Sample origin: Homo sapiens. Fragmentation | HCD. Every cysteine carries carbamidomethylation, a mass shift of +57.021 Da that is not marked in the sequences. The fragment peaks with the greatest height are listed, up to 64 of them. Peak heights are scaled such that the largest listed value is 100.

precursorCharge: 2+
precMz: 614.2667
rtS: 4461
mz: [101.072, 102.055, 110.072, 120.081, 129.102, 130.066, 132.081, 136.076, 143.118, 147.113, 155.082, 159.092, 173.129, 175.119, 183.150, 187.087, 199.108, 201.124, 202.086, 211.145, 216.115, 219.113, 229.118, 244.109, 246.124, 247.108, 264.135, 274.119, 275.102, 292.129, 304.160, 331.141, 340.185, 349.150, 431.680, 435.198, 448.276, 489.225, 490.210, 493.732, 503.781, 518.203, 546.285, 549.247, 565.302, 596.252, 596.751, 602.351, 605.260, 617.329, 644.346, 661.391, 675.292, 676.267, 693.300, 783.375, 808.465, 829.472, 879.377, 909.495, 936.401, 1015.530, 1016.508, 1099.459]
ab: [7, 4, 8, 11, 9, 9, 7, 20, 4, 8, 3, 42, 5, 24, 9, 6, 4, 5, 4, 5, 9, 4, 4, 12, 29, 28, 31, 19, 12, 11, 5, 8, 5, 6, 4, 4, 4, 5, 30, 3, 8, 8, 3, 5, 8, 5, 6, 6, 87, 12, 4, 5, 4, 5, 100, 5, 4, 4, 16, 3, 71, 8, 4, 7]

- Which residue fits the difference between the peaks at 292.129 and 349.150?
  The step is 57.021; glycine (G) has residue mass 57.021 and matches it.

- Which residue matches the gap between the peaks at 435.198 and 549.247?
  The observed gap, 114.049, agrees with the residue mass of asparagine (N), 114.043.

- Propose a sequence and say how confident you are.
  * QYGWSGNMER [99%]

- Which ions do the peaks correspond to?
  101.072 [a1], 102.055 [E immonium], 136.076 [Y immonium], 159.092 [W immonium], 175.119 [y1], 216.115 [int GW-28], 244.109 [int GW], 264.135 [a2], 274.119 [b2-18], 275.102 [b2-17], 292.129 [b2], 304.160 [y2], 331.141 [b3-18], 349.150 [b3], 431.680 [y7-17^2+], 435.198 [y3], 518.203 [b4-17], 549.247 [y4], 605.260 [prec-18^2+], 675.292 [y6-18], 676.267 [y6-17], 693.300 [y6], 879.377 [y7], 936.401 [y8], 1099.459 [y9]

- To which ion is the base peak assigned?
  m/z 693.300 corresponds to y6, i.e. the last 6 residues (SGNMER), charge 1+.

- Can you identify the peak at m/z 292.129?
  The m/z 292.129 peak is b2, meaning the first 2 residues (QY), charge 1+.

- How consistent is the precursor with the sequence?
  Since the calculated m/z is 614.2642, the error works out to +4.1 ppm.

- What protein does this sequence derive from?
  Putative endoplasmin-like protein (HSP90B2P, Q58FF3), residues 290 to 299 (not unique: other genes encoding it, 1).